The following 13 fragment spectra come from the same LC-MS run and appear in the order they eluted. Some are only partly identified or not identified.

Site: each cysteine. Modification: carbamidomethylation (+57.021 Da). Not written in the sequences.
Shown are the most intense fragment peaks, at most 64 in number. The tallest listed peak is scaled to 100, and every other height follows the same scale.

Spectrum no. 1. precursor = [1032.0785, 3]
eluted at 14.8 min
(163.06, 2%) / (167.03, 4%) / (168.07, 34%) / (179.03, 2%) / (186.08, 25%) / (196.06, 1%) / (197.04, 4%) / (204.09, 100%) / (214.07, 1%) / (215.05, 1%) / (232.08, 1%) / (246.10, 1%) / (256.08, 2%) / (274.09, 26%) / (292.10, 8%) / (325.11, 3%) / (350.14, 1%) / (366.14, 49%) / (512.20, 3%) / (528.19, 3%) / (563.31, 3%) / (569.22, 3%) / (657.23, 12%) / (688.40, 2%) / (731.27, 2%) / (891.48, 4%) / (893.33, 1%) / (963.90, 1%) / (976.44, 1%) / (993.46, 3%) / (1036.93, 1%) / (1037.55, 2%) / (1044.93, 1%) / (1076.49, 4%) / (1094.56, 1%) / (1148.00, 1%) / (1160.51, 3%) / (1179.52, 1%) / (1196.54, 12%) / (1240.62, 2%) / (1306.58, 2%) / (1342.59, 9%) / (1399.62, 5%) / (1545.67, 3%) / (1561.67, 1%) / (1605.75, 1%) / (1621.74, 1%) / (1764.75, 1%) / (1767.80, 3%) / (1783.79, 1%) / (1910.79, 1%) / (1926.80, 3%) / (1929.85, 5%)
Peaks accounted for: none made
Likeliest peptide: none found

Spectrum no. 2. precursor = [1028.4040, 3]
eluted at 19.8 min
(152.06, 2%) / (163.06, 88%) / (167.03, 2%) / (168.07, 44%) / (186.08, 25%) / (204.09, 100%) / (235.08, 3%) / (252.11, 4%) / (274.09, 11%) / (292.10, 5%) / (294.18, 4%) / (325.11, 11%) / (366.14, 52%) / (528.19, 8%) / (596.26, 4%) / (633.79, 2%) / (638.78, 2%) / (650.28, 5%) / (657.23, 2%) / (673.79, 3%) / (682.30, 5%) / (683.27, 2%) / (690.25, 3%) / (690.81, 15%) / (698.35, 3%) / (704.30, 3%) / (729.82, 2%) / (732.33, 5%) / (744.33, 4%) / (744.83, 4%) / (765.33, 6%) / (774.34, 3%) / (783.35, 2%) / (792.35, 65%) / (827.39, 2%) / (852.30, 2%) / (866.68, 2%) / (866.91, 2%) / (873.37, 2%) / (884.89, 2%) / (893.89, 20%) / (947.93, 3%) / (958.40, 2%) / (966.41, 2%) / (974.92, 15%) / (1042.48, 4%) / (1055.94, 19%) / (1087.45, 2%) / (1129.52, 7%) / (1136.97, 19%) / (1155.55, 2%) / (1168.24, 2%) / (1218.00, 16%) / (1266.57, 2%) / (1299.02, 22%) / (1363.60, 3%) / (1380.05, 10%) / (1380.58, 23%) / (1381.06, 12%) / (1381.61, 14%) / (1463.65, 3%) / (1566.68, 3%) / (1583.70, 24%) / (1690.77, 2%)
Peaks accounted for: 168.07 (HexNAc-2H2O); 186.08 (HexNAc-H2O); 204.09 (HexNAc); 235.08 (b2-NH3); 252.11 (b2); 294.18 (y2); 366.14 (HexHexNAc); 528.19 (Hex2HexNAc); 596.26 (Y2+++); 633.79 (y10++); 650.28 (Y3+++); 683.27 (b6); 690.81 (Y0++); 698.35 (y5); 704.30 (Y4+++); 792.35 (Y1++); 827.39 (y6); 893.89 (Y2++); 958.40 (b8); 974.92 (Y3++); 1042.48 (y8); 1055.94 (Y4++); 1087.45 (b9); 1129.52 (y9); 1136.97 (Y5++); 1266.57 (y10); 1583.70 (Y1)
Likeliest peptide: NHSSQEFQEFK carrying about 1703 Da of N-glycan of unsettled composition, 0.90

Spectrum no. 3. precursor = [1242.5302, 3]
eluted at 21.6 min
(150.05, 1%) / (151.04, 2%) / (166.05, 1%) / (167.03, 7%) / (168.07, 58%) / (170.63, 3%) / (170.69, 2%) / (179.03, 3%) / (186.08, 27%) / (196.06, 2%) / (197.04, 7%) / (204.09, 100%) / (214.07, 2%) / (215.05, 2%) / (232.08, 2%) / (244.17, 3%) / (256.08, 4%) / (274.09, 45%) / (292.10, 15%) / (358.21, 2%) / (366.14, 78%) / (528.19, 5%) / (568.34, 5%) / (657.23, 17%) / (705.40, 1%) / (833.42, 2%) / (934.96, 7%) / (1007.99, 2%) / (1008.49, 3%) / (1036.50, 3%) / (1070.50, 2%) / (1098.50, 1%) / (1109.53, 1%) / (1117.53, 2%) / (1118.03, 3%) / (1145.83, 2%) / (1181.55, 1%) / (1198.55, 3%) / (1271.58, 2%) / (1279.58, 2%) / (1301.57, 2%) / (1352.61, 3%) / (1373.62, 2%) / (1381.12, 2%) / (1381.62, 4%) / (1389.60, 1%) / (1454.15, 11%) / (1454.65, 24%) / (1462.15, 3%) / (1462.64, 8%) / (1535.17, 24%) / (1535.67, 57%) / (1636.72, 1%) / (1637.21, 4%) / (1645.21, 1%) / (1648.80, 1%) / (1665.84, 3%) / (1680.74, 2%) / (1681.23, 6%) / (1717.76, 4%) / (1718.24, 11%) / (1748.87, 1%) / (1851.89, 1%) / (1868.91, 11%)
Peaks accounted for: 168.07 (HexNAc-2H2O); 186.08 (HexNAc-H2O); 204.09 (HexNAc); 244.17 (y2); 274.09 (NeuAc-H2O); 292.10 (NeuAc); 358.21 (y3); 366.14 (HexHexNAc); 528.19 (Hex2HexNAc); 568.34 (y5); 657.23 (HexHexNAcNeuAc); 705.40 (y6); 833.42 (Y0++); 934.96 (Y1++); 1007.99 (Y1+Fuc++); 1008.49 (Y1+Fuc++ 13C); 1036.50 (Y2++); 1070.50 (a10); 1098.50 (b10); 1109.53 (Y2+Fuc++); 1117.53 (Y3++); 1118.03 (Y3++ 13C); 1198.55 (Y4++); 1279.58 (Y5++); 1665.84 (Y0); 1868.91 (Y1)
Likeliest peptide: VTGLN(+2059.73)CTTNHPINPK, 0.90
Modifications: an N-glycan of composition HexNAc4Hex5Fuc1NeuAc1 on N5
Elemental formula: C149H245N27O80S
Matched intensity: 65%
Bonds covered: 4 of 14

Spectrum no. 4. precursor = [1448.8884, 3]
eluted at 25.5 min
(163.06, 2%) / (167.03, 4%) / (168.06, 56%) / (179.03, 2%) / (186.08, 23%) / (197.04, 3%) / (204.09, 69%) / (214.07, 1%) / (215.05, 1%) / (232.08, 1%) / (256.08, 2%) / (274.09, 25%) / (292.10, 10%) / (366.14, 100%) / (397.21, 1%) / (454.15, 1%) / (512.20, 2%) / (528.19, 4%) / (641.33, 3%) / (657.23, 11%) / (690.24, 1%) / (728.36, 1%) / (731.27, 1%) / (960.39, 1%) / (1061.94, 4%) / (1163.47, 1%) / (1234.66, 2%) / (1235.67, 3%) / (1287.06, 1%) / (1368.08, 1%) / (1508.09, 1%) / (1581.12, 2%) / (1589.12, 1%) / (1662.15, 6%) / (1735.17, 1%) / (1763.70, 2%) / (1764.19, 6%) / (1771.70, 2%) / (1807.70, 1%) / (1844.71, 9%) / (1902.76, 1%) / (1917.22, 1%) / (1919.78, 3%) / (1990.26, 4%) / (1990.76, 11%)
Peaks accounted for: 168.06 (HexNAc-2H2O); 186.08 (HexNAc-H2O); 204.09 (HexNAc); 274.09 (NeuAc-H2O); 292.10 (NeuAc); 366.14 (HexHexNAc); 397.21 (y3); 512.20 (HexHexNAcFuc); 528.19 (Hex2HexNAc); 641.33 (y5); 657.23 (HexHexNAcNeuAc); 728.36 (y6); 960.39 (Y0++); 1061.94 (Y1++); 1163.47 (Y2++); 1919.78 (Y0)
Likeliest peptide: NPCTSEQN(+2424.87)CTSPFSYK, 0.90
Modifications: an N-glycan of composition HexNAc5Hex6Fuc1NeuAc1 on N8
Elemental formula: C172H270N28O97S2
Matched intensity: 81%
Bonds covered: 3 of 15

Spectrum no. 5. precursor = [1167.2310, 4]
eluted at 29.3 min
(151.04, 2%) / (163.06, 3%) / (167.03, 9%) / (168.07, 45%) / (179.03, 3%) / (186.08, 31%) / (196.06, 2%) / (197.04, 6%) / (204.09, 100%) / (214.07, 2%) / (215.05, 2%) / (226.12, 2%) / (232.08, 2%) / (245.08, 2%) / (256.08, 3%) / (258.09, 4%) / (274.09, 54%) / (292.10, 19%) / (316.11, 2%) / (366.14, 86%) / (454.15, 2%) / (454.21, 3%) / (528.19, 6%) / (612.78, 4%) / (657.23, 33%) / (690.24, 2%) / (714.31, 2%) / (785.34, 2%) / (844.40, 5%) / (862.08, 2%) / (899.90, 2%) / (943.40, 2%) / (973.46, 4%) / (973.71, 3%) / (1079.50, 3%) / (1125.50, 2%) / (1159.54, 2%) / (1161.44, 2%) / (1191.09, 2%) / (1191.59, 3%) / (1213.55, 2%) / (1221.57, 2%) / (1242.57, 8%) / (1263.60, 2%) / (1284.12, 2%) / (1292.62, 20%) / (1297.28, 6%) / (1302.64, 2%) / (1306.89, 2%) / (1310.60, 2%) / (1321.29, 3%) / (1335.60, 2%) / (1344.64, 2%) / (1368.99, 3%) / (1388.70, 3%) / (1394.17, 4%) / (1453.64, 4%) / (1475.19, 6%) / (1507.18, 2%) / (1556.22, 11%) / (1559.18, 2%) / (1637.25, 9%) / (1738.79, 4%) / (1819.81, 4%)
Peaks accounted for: none made
Likeliest peptide: no reliable match

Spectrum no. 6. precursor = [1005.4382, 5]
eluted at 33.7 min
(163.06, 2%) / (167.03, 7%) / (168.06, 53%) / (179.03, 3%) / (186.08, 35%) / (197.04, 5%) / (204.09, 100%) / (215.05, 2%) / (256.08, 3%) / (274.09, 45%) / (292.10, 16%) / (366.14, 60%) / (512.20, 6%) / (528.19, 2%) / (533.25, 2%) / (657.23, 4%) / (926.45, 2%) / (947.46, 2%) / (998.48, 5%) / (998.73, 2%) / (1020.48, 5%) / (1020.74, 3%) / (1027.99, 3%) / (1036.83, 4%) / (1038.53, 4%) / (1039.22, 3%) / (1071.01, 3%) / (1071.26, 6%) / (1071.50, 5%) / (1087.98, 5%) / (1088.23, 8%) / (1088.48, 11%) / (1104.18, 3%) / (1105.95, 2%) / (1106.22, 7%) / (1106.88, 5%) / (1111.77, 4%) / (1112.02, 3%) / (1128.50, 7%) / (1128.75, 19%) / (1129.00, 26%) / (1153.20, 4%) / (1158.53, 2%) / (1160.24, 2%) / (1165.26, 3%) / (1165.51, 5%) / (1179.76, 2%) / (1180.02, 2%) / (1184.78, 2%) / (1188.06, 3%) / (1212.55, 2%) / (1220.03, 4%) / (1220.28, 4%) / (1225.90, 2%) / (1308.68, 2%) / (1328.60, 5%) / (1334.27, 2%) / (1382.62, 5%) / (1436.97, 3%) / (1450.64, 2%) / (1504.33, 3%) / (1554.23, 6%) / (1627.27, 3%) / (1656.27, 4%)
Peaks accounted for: none made
Likeliest peptide: no confident match

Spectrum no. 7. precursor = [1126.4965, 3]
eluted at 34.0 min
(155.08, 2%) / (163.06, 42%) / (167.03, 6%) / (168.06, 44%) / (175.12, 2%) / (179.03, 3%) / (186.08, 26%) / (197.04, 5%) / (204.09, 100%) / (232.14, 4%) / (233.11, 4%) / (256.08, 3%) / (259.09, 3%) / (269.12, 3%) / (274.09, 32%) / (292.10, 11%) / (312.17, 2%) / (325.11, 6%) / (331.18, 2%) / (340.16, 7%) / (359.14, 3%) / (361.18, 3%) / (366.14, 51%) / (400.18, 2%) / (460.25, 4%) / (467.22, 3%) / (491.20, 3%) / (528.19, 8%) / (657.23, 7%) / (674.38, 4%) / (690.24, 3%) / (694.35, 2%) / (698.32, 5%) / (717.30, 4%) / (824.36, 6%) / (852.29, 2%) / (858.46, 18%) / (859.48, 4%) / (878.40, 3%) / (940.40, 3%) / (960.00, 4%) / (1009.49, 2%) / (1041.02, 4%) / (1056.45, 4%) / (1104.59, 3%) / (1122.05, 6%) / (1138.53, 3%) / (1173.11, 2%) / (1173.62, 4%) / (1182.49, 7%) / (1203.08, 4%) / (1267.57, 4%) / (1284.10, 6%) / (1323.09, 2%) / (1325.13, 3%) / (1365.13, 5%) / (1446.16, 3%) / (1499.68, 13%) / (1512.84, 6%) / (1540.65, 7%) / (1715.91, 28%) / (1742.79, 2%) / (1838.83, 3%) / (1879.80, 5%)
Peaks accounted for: 168.06 (HexNAc-2H2O); 175.12 (y1); 186.08 (HexNAc-H2O); 204.09 (HexNAc); 232.14 (y2); 361.18 (y3); 366.14 (HexHexNAc); 400.18 (b4); 460.25 (y4); 528.19 (Hex2HexNAc); 674.38 (y6); 694.35 (Y3+++); 858.46 (Y1++); 960.00 (Y2++); 1041.02 (Y3++); 1122.05 (Y4++); 1203.08 (Y5++); 1512.84 (Y0); 1715.91 (Y1)
Likeliest peptide: VDGQLVNLTLVEGR carrying about 1865 Da of N-glycan of unsettled composition, 0.90

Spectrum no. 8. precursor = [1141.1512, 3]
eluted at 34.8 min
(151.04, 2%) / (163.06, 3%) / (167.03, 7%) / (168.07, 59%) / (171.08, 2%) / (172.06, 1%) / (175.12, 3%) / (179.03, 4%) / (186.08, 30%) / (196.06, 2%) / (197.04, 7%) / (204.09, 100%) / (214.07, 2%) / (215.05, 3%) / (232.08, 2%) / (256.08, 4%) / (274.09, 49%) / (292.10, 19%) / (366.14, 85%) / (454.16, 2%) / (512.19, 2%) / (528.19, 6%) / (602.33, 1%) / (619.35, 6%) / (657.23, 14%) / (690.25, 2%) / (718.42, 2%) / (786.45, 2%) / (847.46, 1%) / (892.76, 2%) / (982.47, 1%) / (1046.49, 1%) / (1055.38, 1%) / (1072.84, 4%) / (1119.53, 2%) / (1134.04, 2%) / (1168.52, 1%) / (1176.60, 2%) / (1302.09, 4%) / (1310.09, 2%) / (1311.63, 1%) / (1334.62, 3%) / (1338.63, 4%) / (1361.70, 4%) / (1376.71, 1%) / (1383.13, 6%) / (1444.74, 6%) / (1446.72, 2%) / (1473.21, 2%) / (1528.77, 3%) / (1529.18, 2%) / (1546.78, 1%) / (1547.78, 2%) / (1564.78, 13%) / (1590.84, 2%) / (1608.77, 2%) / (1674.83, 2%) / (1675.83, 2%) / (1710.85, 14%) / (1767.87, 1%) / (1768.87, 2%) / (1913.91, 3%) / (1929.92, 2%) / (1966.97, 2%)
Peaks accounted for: 168.07 (HexNAc-2H2O); 175.12 (y1); 186.08 (HexNAc-H2O); 204.09 (HexNAc); 274.09 (NeuAc-H2O); 292.10 (NeuAc); 366.14 (HexHexNAc); 512.19 (HexHexNAcFuc); 528.19 (Hex2HexNAc); 602.33 (y5-NH3); 619.35 (y5); 657.23 (HexHexNAcNeuAc); 718.42 (y6); 847.46 (y7); 1046.49 (Y4++); 1361.70 (Y0); 1564.78 (Y1); 1710.85 (Y1+Fuc); 1767.87 (Y2); 1768.87 (Y2 13C); 1913.91 (Y2+Fuc); 1929.92 (Y3)
Likeliest peptide: N(+2059.73)ASEIEVPFVTR, 0.90
Modifications: an N-glycan of composition HexNAc4Hex5Fuc1NeuAc1 on N1
Elemental formula: C139H225N21O77
Matched intensity: 80%
Bonds covered: 4 of 11

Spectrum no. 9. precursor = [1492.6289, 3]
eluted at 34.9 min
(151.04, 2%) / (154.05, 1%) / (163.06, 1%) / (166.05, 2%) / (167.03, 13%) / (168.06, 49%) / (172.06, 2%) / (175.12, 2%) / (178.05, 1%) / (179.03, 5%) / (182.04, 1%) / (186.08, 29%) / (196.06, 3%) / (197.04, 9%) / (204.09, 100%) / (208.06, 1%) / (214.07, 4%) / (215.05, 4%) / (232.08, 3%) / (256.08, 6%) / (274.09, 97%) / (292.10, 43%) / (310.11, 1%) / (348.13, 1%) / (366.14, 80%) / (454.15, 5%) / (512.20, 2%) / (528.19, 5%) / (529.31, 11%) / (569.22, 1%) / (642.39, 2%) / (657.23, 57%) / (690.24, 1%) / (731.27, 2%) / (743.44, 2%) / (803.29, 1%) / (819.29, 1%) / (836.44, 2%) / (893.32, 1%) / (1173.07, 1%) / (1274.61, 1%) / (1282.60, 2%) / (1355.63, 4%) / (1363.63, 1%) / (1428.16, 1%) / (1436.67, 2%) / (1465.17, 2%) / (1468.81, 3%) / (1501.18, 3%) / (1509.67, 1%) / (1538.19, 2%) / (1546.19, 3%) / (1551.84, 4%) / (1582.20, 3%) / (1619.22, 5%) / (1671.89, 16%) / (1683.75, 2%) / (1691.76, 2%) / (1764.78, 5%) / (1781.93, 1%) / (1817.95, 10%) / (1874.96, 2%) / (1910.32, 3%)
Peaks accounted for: 168.06 (HexNAc-2H2O); 175.12 (y1); 186.08 (HexNAc-H2O); 204.09 (HexNAc); 274.09 (NeuAc-H2O); 292.10 (NeuAc); 366.14 (HexHexNAc); 512.20 (HexHexNAcFuc); 528.19 (Hex2HexNAc); 529.31 (y5); 642.39 (y6); 657.23 (HexHexNAcNeuAc); 743.44 (y7); 836.44 (Y1++); 1468.81 (Y0); 1671.89 (Y1); 1817.95 (Y1+Fuc); 1874.96 (Y2)
Likeliest peptide: VEAAQN(+3007.06)LTLPGSLR, 0.90
Modifications: an N-glycan of composition HexNAc5Hex6Fuc1NeuAc3 on N6
Elemental formula: C178H295N27O104
Matched intensity: 81%
Bonds covered: 4 of 13

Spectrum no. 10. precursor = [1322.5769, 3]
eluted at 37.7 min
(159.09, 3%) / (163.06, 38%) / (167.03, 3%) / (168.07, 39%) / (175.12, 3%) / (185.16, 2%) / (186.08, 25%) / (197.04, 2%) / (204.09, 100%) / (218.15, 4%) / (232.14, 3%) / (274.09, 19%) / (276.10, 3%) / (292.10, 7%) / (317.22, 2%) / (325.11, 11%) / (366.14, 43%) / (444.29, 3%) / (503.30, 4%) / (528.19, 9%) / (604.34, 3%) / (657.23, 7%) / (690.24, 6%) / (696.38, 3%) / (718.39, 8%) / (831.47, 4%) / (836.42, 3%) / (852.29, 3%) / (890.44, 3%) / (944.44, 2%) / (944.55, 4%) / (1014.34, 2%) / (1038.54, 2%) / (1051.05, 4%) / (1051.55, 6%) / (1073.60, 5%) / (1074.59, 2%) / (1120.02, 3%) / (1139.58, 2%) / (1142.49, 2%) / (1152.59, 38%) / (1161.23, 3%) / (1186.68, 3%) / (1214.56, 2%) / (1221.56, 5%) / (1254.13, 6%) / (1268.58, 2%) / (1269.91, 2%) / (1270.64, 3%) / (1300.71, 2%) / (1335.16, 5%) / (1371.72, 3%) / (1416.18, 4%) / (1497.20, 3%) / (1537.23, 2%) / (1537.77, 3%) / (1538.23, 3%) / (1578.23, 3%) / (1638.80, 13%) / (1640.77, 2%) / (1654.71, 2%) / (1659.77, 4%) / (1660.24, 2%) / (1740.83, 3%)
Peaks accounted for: 159.09 (Imm-W); 168.07 (HexNAc-2H2O); 185.16 (a2); 186.08 (HexNAc-H2O); 204.09 (HexNAc); 218.15 (y2); 317.22 (y3); 366.14 (HexHexNAc); 503.30 (y4); 528.19 (Hex2HexNAc); 604.34 (y5); 718.39 (y6); 831.47 (y7); 836.42 (Y2+++); 890.44 (Y3+++); 944.55 (y8); 1051.05 (Y0++); 1051.55 (Y0++ 13C); 1073.60 (y9); 1152.59 (Y1++); 1186.68 (y10); 1254.13 (Y2++); 1270.64 (b12); 1335.16 (Y3++); 1416.18 (Y4++); 1497.20 (Y5++)
Likeliest peptide: VLSNNSDANLELINTWVAK carrying about 1865 Da of N-glycan of unsettled composition, 0.90

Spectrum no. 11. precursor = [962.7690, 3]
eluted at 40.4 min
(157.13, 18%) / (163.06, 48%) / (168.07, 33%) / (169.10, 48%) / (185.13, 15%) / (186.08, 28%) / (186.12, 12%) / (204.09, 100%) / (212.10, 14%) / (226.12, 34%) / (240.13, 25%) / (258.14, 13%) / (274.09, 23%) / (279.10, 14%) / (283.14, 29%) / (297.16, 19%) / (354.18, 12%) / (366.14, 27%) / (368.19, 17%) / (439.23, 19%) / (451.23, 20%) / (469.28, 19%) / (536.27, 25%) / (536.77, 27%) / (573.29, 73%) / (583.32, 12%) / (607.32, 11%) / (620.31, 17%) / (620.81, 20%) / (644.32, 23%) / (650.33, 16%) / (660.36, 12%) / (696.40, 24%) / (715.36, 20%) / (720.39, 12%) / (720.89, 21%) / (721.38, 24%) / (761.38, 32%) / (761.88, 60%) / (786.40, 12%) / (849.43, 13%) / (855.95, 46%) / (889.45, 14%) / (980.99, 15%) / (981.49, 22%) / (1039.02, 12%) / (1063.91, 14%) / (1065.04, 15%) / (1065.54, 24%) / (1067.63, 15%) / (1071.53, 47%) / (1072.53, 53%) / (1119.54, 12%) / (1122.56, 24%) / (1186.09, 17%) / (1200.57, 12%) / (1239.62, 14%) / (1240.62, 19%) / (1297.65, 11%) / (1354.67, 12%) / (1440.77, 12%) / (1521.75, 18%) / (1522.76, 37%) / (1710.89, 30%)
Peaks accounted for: none made
Likeliest peptide: unknown

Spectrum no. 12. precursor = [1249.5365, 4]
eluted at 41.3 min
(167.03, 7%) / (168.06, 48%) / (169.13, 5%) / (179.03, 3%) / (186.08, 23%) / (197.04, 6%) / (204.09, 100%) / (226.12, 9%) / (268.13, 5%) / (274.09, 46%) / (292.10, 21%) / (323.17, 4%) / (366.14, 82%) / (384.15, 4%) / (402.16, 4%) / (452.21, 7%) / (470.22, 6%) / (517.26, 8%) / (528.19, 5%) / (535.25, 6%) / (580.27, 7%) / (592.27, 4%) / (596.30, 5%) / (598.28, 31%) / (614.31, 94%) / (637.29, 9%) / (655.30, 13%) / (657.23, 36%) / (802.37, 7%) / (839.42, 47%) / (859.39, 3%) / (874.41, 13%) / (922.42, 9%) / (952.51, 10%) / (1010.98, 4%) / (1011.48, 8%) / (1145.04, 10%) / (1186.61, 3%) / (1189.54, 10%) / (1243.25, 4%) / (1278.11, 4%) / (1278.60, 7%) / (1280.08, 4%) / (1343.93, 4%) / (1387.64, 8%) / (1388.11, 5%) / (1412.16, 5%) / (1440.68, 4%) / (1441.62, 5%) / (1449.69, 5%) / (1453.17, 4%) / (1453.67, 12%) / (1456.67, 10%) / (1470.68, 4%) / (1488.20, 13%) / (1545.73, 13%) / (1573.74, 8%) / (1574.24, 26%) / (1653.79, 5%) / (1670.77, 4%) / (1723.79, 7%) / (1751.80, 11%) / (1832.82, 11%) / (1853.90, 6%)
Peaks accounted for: none made
Likeliest peptide: unidentified

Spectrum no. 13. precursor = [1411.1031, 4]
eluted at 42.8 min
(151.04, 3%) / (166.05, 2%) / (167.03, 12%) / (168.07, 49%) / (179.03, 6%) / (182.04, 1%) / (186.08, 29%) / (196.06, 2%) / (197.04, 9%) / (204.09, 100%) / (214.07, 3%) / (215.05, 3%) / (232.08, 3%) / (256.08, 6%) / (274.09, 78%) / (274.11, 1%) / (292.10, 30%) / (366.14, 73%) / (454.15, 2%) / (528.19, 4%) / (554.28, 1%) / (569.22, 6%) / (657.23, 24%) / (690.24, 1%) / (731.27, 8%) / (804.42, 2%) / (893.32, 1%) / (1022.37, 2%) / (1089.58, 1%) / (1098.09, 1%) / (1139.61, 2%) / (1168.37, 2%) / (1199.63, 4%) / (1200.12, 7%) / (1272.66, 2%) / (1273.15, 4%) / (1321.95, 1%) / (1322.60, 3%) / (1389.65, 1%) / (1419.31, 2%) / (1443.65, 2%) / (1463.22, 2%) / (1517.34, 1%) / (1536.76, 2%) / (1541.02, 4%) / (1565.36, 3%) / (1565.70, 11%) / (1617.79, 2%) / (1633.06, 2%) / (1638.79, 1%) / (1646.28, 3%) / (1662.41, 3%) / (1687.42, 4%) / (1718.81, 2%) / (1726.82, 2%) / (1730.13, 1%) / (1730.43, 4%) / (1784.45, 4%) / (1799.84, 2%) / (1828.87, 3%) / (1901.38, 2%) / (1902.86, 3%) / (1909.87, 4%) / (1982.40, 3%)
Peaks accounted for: none made
Likeliest peptide: not identified

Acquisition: Peptides were generated by digestion with trypsin. MS/MS fragmentation: HCD.